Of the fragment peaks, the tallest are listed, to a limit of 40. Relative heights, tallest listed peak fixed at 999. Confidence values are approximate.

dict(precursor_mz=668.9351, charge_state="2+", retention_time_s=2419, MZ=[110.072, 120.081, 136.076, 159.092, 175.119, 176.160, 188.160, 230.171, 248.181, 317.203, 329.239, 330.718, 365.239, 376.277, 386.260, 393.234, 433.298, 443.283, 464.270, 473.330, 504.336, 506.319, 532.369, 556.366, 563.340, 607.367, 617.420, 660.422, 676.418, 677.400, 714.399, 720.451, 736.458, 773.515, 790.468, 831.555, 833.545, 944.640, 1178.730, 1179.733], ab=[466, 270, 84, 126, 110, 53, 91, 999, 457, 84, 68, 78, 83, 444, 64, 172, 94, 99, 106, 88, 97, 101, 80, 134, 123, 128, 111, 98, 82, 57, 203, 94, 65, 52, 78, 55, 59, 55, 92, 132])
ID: [TMT6plex]-YLTILQK[TMT6plex] (99%)
Modified residues: a TMT 6/10/11-plex tag on the N-terminus and a TMT 6/10/11-plex tag on K7; Intensity explained: 42%; Bond coverage: 6 of 6; Protein match: Baculoviral IAP repeat-containing protein 1 (NAIP, Q13075); Residues: 1386-1392; Protein's organism: Homo sapiens; Measured neutral mass: 1335.856 Da; Residues whose order the peaks leave open: none
Assignments:
136.08: imm(Y)
230.17: intact tag
365.24: a1
376.28: y1
393.23: b1
504.34: y2
506.32: b2
607.37: b3
617.42: y3
660.42: parent-NH3 2+
720.45: b4
831.56: y5
944.64: y6

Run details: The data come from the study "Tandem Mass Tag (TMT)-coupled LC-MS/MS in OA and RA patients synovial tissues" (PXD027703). Origin (species): Homo sapiens. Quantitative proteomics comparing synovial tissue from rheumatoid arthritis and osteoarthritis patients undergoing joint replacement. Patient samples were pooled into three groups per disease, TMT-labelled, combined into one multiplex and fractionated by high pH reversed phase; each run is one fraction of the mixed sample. Peptides were produced with trypsin as the protease. Note that the data were acquired on Q Exactive with HCD fragmentation.